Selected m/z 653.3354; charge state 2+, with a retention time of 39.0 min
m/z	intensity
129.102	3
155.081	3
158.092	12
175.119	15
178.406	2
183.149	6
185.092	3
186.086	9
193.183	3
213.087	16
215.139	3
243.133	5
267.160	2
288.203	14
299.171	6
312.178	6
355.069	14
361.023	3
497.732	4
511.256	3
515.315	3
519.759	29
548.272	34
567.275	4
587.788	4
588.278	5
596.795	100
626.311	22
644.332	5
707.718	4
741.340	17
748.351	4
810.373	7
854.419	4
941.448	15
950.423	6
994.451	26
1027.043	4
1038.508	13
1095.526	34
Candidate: LPGPSLDQWHR
Est. probability: 99%
Modifications: none
Formula: C59H88N18O16
Share of listed intensity explained: 71%
Observed mass: 1304.656 Da
Residues the ladder does not order: Q8-W9
Assignments: 155.081 -> internal PG | 158.092 -> y1-NH3 | 175.119 -> y1 | 183.149 -> a2 | 185.092 -> internal PS | 312.178 -> y2 | 511.256 -> y8-NH3++ | 519.759 -> y8++ | 548.272 -> y9++ | 567.275 -> internal PGPSLD | 587.788 -> y10-H2O++ | 588.278 -> y10-NH3++ | 596.795 -> y10++ | 626.311 -> y4 | 644.332 -> prec-H2O++ | 741.340 -> y5 | 854.419 -> y6 | 941.448 -> y7 | 1038.508 -> y8 | 1095.526 -> y9

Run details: Derived from Homo sapiens. The data were collected using HCD fragmentation.